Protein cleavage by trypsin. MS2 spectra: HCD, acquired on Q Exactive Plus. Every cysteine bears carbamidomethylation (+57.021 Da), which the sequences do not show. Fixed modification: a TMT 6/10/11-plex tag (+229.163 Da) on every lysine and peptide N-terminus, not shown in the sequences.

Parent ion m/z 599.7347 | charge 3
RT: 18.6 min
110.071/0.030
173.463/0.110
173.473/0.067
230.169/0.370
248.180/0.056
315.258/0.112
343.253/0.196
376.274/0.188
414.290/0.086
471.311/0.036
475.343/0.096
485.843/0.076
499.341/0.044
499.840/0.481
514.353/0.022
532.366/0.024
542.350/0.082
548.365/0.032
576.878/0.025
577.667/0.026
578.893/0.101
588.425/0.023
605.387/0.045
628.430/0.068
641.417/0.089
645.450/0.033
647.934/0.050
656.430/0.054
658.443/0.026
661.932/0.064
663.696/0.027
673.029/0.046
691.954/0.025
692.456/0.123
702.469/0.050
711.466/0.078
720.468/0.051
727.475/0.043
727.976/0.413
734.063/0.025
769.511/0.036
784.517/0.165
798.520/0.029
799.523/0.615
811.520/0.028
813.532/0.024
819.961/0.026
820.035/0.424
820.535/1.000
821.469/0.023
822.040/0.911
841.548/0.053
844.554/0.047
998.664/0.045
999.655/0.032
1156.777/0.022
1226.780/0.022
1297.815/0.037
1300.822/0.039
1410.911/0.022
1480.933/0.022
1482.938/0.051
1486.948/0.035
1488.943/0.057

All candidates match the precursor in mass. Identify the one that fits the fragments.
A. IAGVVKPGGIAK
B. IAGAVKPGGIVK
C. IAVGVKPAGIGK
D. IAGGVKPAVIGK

Candidate B, IAGAVKPGGIVK. For the b and y ions, the match counts are 7 for A, 23 for B, 6 for C and 10 for D.

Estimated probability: 0.99
Marked peaks:
m/z 799.523: y6+
m/z 499.840: b6++
m/z 727.976: y11++
m/z 230.169: cleaved tag
m/z 343.253: b1+
m/z 376.274: y1+
m/z 692.456: y10++
m/z 315.258: a1+
m/z 578.893: y7++
m/z 475.343: y2+
m/z 641.417: b5+
m/z 414.290: b2+
m/z 542.350: b4+
m/z 711.466: b11++
m/z 628.430: y8++
m/z 661.932: b10++
m/z 702.469: y5+
m/z 605.387: b9++
m/z 998.664: b6+
m/z 471.311: b3+
m/z 645.450: y4+
m/z 548.365: b7++
m/z 576.878: b8++
m/z 588.425: y3+
m/z 1156.777: y7+
m/z 514.353: a4+